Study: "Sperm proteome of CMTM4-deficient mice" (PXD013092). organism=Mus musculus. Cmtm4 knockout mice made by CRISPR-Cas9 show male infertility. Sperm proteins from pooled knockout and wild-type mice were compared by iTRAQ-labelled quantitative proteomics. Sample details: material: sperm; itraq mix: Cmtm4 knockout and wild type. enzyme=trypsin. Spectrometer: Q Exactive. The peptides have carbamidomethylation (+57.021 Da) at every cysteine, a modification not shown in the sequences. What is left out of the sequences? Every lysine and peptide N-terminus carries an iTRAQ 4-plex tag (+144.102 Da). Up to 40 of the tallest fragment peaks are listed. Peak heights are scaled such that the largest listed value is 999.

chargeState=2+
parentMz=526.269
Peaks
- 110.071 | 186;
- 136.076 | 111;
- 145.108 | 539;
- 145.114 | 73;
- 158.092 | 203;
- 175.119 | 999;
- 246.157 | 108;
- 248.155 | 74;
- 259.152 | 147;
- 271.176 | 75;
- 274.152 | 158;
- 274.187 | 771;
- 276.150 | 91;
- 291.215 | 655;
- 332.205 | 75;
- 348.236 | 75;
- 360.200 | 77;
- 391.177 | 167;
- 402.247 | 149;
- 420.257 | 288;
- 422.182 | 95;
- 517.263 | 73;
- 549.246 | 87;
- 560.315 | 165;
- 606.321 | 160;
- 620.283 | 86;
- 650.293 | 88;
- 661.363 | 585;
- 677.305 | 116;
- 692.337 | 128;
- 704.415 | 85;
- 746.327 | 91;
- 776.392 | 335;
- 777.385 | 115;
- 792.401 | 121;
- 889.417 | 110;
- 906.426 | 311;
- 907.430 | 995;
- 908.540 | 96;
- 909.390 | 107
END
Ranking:
1. MDTGAGSIR (confidence 99%)
Chemical formula: C39[13C]3H74N13[15N]O15S
Theoretical neutral mass: 1050.5250 Da
Precursor neutral mass: 1050.523 Da
Stretches of unproven order: S7-I8
Fragment matches: 145.108 -> cleaved tag, 158.092 -> y(1)-NH3+, 175.119 -> y(1)+, 248.155 -> a(1)+, 271.176 -> y(2)-NH3+, 276.150 -> b(1)+, 391.177 -> b(2)+, 517.263 -> precursor-H2O++, 549.246 -> b(4)+, 560.315 -> y(6)+, 620.283 -> b(5)+, 661.363 -> y(7)+, 677.305 -> b(6)+, 746.327 -> b(7)-H2O+, 776.392 -> y(8)+